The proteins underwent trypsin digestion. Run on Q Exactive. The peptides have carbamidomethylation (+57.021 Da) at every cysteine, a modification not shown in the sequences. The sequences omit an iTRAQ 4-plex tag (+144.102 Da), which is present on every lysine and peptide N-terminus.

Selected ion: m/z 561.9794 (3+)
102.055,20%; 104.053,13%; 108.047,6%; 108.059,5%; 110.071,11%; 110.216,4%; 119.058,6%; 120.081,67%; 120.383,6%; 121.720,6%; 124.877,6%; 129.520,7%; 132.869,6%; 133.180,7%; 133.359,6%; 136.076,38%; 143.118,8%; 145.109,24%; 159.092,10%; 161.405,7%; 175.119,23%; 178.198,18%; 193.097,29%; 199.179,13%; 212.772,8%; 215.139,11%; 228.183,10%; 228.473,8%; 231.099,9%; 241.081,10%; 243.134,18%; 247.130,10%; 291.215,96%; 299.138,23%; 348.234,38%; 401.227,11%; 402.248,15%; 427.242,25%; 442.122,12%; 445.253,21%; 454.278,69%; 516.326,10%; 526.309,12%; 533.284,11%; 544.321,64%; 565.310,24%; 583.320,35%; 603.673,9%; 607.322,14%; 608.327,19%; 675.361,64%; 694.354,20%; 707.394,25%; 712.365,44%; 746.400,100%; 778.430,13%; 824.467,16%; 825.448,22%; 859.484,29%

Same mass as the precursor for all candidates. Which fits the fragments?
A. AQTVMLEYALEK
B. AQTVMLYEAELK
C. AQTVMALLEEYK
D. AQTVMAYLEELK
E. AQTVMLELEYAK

C: AQTVMALLEEYK. Number of matched b and y ions: 4 for A, 4 for B, 10 for C, 5 for D and 4 for E.

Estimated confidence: very strong, 99%
Matched peaks: [(746.400, "b6"), (291.215, "y1"), (454.278, "y2"), (544.321, "b4"), (675.361, "b5"), (712.365, "y4"), (136.076, "immonium Y"), (583.320, "y3"), (859.484, "b7"), (427.242, "b3-H2O"), (565.310, "y3-H2O"), (145.109, "intact tag"), (825.448, "y5"), (445.253, "b3"), (694.354, "y4-H2O"), (102.055, "immonium E"), (243.134, "internal LE"), (104.053, "immonium M"), (526.309, "b4-H2O"), (215.139, "internal LE-CO"), (516.326, "a4")]